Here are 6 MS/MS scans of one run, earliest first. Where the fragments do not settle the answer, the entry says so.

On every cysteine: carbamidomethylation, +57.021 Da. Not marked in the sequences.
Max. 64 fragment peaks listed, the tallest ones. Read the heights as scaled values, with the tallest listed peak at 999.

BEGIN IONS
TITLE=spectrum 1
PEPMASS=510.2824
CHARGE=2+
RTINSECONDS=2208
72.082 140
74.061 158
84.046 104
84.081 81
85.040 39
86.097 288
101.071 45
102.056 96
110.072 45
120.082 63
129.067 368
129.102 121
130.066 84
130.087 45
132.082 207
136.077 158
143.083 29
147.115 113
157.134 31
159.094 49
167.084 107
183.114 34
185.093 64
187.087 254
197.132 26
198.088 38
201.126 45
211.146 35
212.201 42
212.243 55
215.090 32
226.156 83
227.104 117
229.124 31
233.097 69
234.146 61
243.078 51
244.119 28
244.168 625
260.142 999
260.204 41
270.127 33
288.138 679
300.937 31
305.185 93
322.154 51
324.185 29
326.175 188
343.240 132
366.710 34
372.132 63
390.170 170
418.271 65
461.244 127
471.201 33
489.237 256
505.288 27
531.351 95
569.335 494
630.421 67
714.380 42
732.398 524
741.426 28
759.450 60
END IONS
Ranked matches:
  EMEVLLASK (prob. 0.95)
Order not shown by the fragments: E1-M2
Fragment ions:
immonium L/I 86.097
immonium V 72.082
y1-H2O 129.102
y1 147.115
immonium E-H2O 84.046
a1 102.056
y5 531.351
y3 305.185
immonium K-NH3 84.081
a2 233.097
y6 630.421
y4 418.271
y2 234.146
y7 759.450
b2-H2O 243.078
y4-NH3 2+ 201.126
y1-NH3 130.087

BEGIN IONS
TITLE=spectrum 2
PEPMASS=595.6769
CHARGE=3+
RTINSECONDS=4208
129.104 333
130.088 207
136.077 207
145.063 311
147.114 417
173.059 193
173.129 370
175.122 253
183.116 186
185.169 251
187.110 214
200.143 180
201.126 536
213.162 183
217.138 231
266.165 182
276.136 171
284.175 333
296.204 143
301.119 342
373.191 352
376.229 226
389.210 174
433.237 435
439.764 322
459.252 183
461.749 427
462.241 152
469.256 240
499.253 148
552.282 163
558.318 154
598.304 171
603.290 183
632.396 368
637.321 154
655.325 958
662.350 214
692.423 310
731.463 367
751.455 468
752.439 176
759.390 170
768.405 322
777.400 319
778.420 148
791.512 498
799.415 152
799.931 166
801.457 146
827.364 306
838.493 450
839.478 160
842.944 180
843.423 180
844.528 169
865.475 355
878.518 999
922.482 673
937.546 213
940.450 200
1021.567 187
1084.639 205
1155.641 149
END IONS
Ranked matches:
  LSTGGTLAFVSPSLAVHK (prob. 0.90)
Order not shown by the fragments: L1-S2, T3-L7, P12-V16
Fragment ions:
b2 201.126
y7 751.455
y8 838.493
y1 147.114
a2 173.129
y1-H2O 129.104
y2 284.175
y7 2+ 376.229
y9 937.546
y1-NH3 130.088
y10 1084.639
b2-H2O 183.116
y2-H2O 266.165
y11 1155.641
b6-H2O 499.253

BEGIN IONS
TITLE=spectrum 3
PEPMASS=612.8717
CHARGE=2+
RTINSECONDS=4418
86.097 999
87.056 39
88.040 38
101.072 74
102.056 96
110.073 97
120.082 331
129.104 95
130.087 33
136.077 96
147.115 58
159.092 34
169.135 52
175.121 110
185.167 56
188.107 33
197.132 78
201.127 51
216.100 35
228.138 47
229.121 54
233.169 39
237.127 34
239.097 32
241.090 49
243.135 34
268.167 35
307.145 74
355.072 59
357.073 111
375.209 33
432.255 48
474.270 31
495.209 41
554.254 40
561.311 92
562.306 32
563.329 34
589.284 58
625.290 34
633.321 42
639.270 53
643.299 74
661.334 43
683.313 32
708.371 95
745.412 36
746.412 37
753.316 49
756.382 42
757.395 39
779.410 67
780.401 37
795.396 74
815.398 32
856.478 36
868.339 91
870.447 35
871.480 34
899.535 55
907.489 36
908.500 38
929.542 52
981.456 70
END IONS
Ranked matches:
  VPVALAEGLDIK (prob. 0.40)
Fragment ions:
immonium L/I 86.097
immonium E 102.056
y1-H2O 129.104
b2 197.132
y1 147.115
y9 929.542
a2 169.135
immonium D 88.040
y7 745.412
internal PVA 268.167
y11 2+ 563.329
y1-NH3 130.087

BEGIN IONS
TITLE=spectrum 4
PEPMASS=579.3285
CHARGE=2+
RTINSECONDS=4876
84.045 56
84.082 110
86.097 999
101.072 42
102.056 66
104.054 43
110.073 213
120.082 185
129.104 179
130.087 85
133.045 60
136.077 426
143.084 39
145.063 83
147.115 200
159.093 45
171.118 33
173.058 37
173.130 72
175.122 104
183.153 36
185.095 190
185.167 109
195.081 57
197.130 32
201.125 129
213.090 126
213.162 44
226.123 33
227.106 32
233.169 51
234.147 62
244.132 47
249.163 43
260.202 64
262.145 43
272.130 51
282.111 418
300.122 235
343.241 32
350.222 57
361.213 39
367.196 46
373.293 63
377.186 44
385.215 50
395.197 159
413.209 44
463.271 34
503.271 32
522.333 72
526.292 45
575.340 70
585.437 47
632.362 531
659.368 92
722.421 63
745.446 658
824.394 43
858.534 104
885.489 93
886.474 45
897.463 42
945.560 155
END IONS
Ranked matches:
  DPSILGGMIVR (prob. 0.99)
Order not shown by the fragments: D1-P2, G7-V10
Fragment ions:
immonium L/I 86.097
y7 745.446
y6 632.362
b3-H2O 282.111
b3 300.122
a2 185.095
b4-H2O 395.197
y9 945.560
internal SI 201.125
b2 213.090
internal IV-CO 185.167
y8 858.534
y1 175.122
internal SI-CO 173.130
y5 575.340
b2-H2O 195.081
a3 272.130
a4 385.215
b5 526.292
b4 413.209
internal IV 213.162
immonium M 104.054

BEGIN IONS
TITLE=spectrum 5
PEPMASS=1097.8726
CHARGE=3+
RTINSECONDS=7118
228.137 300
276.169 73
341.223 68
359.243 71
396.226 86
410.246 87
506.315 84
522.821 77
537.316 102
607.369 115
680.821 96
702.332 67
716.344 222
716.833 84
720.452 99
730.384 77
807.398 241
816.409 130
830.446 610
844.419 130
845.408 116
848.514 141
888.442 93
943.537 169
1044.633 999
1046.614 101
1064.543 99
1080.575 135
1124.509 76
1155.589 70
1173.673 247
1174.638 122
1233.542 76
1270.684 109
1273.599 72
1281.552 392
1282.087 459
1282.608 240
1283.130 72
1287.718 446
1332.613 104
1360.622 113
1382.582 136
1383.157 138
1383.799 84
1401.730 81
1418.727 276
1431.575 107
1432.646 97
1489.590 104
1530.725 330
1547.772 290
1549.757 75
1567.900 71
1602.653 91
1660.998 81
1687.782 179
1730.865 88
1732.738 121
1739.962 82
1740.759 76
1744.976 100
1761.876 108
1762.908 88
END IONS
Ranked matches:
  LNLSVTTPYNADFDGDEMN(deam)LHLPQSLETR (prob. 0.50)
  LNLSVTTPYN(deam)ADFDGDEMNLHLPQSLETR (prob. 0.30)
The fragments leave the site open.
Fragment ions for the leading candidate:
y7 830.446
y22 2+ 1282.087
b2 228.137
b13-H2O 1418.727
y8 943.537
y24 2+ 1383.157
y9 1080.575
b11 1174.638
y23 2+ 1332.613
y25 2+ 1432.646
b4-H2O 410.246
y21 2+ 1233.542
y2 276.169
y22-NH3 2+ 1273.599
b3 341.223

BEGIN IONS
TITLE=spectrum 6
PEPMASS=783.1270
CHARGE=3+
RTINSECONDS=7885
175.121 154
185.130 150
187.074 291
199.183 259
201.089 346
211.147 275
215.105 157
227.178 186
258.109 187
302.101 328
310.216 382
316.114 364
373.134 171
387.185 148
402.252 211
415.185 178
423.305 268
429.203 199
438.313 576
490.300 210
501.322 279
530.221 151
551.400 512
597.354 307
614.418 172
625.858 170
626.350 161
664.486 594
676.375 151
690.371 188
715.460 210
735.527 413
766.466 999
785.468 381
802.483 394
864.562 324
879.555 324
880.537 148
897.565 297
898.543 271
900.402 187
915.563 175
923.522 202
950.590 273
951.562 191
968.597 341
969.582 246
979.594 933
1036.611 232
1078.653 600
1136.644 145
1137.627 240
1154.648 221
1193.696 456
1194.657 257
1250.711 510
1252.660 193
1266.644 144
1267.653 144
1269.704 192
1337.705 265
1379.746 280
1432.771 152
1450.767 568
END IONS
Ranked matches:
  KPLVIIAEDVDGEALS(-h2o)TLVLNR (prob. 0.15)
  KPLVIIAEDVDGE(-h2o)ALSTLVLNR (prob. 0.10)
The fragments leave the site open.
Fragment ions for the leading candidate:
y7-H2O 766.466
b9 979.594
b10 1078.653
b6 664.486
b4 438.313
b14 1450.767
b5 551.400
b12 1250.711
b11 1193.696
b7 735.527
internal PLV 310.216
internal AE 201.089
y9 968.597
internal DGE 302.101
b8 864.562
y8-H2O 879.555
b11 2+ 597.354
y8 897.565
internal GE 187.074
b13 1379.746
y4 501.322
b4-NH3 2+ 211.147
y9-H2O 950.590
internal PLVI 423.305
internal II-CO 199.183
y11-NH3 1137.627
y11 1154.648
y3 402.252
b9 2+ 490.300
y6 715.460
internal IAED 429.203
y12-NH3 1252.660
y12 1269.704
y9-NH3 951.562
b13 2+ 690.371
internal II 227.178
internal AEDV 415.185
y5 614.418
b12 2+ 625.858
y12-H2O 2+ 626.350
internal DV 215.105
y1 175.121
b14-H2O 1432.771
y13-NH3 2+ 676.375
internal IA 185.130
y8-NH3 880.537
y11-H2O 1136.644

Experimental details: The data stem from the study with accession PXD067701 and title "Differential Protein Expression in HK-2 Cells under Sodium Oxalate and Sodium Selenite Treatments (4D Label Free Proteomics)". The sample comes from Homo sapiens. Proteolysis was carried out with trypsin. These are HCD spectra acquired on Q Exactive.